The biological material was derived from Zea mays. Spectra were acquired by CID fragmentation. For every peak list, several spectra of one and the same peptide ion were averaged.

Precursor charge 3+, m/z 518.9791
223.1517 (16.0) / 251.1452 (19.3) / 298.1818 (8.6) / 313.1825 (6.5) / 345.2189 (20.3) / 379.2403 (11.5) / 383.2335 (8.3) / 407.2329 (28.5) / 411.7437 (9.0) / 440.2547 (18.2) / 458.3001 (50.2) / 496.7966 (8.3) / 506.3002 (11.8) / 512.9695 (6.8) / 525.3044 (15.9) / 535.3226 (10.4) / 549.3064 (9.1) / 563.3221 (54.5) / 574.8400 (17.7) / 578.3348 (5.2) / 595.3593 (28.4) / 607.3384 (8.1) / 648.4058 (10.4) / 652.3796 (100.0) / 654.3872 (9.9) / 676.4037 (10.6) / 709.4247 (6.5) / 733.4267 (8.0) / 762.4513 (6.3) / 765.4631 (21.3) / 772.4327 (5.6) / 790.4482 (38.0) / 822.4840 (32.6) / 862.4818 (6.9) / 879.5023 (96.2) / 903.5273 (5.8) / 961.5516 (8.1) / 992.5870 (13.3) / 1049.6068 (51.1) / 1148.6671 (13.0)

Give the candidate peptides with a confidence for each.
HLGVVGLGGLGHLAVR
Confidence: near certain

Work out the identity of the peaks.
223.1517 (a2); 251.1452 (b2); 298.1818 (y5²⁺); 313.1825 (internal GVVG); 345.2189 (y3); 379.2403 (a4); 383.2335 (y7²⁺); 407.2329 (b4); 411.7437 (y8²⁺); 440.2547 (y9²⁺); 458.3001 (y4); 496.7966 (y10²⁺); 506.3002 (b5); 512.9695 (precursor-H2O³⁺); 525.3044 (y11²⁺); 535.3226 (a6); 549.3064 (b12²⁺); 563.3221 (b6); 574.8400 (y12²⁺); 578.3348 (y5-NH3); 595.3593 (y5); 648.4058 (a7); 652.3796 (y6); 676.4037 (b7); 709.4247 (y15²⁺); 733.4267 (b8); 762.4513 (a9); 765.4631 (y7); 772.4327 (b9-H2O); 790.4482 (b9); 822.4840 (y8); 862.4818 (y9-NH3); 879.5023 (y9); 903.5273 (b10); 992.5870 (y10); 1049.6068 (y11); 1148.6671 (y12)

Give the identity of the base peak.
m/z 652.3796 represents y6, namely the last 6 residues (GHLAVR), charge 1+.

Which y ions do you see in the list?
y3, y4, y5, y6, y7, y8, y9, y10, y11, y12 and y15.

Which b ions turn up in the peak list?
b2, b4, b5, b6, b7, b8, b9, b10 and b12.